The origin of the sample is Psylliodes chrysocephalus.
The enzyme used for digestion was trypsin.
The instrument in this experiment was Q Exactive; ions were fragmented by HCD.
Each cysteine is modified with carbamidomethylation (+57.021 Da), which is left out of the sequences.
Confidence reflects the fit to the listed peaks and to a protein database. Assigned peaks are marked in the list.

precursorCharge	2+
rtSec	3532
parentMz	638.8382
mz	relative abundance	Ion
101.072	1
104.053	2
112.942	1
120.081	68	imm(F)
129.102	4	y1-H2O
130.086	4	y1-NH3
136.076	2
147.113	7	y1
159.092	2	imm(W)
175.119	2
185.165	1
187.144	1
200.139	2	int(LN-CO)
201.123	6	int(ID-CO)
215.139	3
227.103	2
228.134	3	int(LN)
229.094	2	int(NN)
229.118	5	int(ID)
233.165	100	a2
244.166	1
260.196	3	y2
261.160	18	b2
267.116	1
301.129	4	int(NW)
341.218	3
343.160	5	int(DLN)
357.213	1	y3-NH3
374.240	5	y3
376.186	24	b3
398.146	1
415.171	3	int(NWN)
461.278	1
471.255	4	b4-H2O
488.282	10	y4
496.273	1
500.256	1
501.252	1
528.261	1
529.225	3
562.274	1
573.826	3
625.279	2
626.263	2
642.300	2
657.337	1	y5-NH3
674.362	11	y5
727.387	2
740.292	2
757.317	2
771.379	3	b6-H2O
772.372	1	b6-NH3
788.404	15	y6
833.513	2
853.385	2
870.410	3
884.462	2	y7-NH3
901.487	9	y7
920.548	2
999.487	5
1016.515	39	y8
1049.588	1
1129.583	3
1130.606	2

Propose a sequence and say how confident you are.
FIDLNWNNIK 99%

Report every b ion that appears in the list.
b2 and b3.